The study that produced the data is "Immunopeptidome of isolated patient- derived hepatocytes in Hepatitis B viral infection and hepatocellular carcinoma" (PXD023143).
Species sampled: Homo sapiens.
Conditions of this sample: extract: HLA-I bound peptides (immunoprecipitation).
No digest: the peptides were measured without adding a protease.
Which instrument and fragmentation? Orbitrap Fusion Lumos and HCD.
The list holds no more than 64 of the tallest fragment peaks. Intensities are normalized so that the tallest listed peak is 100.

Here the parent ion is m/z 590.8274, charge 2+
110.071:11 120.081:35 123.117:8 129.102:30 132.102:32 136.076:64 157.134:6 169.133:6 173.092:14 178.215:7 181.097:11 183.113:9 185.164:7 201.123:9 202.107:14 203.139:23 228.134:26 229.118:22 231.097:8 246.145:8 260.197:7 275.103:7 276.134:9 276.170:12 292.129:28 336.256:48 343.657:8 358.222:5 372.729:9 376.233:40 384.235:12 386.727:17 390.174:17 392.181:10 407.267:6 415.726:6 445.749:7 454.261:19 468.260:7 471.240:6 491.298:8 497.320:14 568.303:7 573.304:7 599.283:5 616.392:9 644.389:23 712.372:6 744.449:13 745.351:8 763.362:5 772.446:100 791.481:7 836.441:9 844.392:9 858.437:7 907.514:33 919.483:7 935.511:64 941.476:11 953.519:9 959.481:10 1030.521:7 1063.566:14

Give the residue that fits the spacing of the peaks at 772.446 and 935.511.
A residue mass of 163.063, that of tyrosine (Y), matches the observed gap of 163.065.

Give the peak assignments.
120.081 is imm. F | 136.076 is imm. Y | 228.134 is b2 | 229.118 is y2-NH3 | 246.145 is y2 | 276.134 is FQ internal | 292.129 is QY internal | 384.235 is b3 | 386.727 is b6²⁺ | 392.181 is y3-NH3 | 468.260 is b7²⁺ | 497.320 is b4 | 616.392 is a5 | 644.389 is b5 | 744.449 is a6 | 772.446 is b6 | 907.514 is a7 | 935.511 is b7 | 953.519 is y7 | 1063.566 is b8

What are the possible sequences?
VQRLFQYQV
Confidence: firm
Alternative assignments: none